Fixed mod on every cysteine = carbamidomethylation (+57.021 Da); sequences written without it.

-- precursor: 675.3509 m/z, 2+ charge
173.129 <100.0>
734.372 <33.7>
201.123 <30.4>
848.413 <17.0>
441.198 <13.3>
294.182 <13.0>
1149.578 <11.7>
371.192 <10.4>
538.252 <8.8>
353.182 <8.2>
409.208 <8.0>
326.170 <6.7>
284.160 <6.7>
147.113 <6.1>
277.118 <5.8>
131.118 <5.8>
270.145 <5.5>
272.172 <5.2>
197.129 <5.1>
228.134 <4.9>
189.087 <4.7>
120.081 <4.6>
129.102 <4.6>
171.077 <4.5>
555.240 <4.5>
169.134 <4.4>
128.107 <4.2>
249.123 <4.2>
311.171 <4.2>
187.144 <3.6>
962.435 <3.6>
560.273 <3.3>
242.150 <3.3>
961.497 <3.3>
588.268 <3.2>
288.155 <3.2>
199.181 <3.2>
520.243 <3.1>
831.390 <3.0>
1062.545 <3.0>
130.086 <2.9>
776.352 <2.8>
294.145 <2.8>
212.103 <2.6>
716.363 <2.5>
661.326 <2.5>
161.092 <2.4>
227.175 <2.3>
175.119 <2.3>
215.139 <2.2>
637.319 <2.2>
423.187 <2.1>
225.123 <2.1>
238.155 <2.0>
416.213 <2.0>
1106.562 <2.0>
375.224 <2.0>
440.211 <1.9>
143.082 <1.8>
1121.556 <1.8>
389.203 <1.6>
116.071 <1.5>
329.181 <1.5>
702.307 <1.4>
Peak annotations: 120.081 Imm-F, 129.102 y1-H2O, 130.086 y1-NH3, 147.113 y1, 161.092 internal-ST-CO, 169.134 internal-PV-CO, 171.077 internal-ST-H2O, 173.129 a2, 187.144 internal-TI-CO, 189.087 internal-ST, 197.129 internal-PV, 201.123 b2, 212.103 internal-NP, 215.139 internal-TI, 228.134 internal-IN, 270.145 b3-H2O, 288.155 b3, 294.182 y2, 311.171 internal-NPV, 326.170 internal-PVE, 329.181 internal-TIN, 371.192 b4-H2O, 389.203 b4, 409.208 y3, 416.213 internal-STIN, 440.211 internal-NPVE, 441.198 internal-PVED, 520.243 y4-H2O, 538.252 y4, 588.268 internal-PVEDF, 637.319 y5, 716.363 y6-H2O, 734.372 y6, 831.390 y7-NH3, 848.413 y7, 961.497 y8, 1062.545 y9, 1149.578 y10
Sequence: SISTINPVEDFK
Match probability: 99%
PTMs: none; Precursor mass error: -0.1 ppm; Backbone bonds with an ion: 10 of 11

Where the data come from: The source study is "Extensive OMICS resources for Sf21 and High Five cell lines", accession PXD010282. The study's record names Spodoptera frugiperda and Trichoplusia ni. Sample conditions: strain: Sf21; material: cells; extract: tryptic peptides, high pH reversed-phase prefractionated; method: MaxQuant Andromeda peak list, HCD FTMS. Proteins were subjected to digestion with trypsin. Processing: isotope clusters collapsed and converted to charge 1; other peaks left as measured.